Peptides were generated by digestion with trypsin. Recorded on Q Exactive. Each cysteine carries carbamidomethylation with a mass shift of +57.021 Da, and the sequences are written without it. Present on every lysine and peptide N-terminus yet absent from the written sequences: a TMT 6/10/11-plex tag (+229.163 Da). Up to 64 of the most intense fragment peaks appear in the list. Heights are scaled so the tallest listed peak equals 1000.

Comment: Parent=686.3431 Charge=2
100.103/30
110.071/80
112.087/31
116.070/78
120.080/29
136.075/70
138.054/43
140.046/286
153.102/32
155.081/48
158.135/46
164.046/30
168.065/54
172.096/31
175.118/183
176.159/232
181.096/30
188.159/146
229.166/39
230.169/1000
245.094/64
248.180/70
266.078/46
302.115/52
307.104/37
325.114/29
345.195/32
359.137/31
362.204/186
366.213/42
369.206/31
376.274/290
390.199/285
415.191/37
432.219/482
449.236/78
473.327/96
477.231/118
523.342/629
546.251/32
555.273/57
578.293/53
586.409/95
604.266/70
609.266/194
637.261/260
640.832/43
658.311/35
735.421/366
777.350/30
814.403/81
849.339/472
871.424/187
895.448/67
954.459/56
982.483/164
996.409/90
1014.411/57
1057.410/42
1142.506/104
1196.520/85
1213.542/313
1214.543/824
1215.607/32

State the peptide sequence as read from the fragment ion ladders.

The uncharged mass of the precursor at m/z 686.3431 (2+) is 1370.672 Da.

y ions read from the C-terminal end; the starting point is water plus a proton (19.018):
y1 376.274: +357.256 = K(+229.16)
y2 523.342: +147.068 = F
y4 735.421: +212.079 = a gap that may be D + P (this step gives no order)
y5 895.448: +160.027 = C(+57.02)
y6 982.483: +87.035 = S
Subtracting the last y ion from MH+: 389.20 = C(+57.02) with the terminal +229.16

b ions read from the N-terminal end; the starting point is a proton (1.007):
b1 390.199: +389.192 = C(+57.02) with the terminal +229.16
b2 477.231: +87.032 = S
b3 637.261: +160.030 = C(+57.02)
b5 849.339: +212.078 = a gap that may be D + P (this step gives no order)
b6 996.409: +147.070 = F
Gap between the last b ion and the whole peptide (MH+, less water): 357.26 = K(+229.16)

Reading, N- to C-terminus: CSC(212.078 Da)FK (unresolved stretches are given as masses).

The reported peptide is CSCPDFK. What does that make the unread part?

PD accounts for the 212.078 gap (calc. 212.080).
Its calculated mass is 1370.673 Da, and the precursor gives 1370.672.

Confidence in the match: 98%
Fragment assignments: immonium F 120.080 | cleaved tag 230.169 | a1 362.204 | y1 376.274 | b1 390.199 | a2 449.236 | b2 477.231 | y2 523.342 | a3 609.266 | b3 637.261 | y4 735.421 | b5 849.339 | y5 895.448 | y6 982.483 | b6 996.409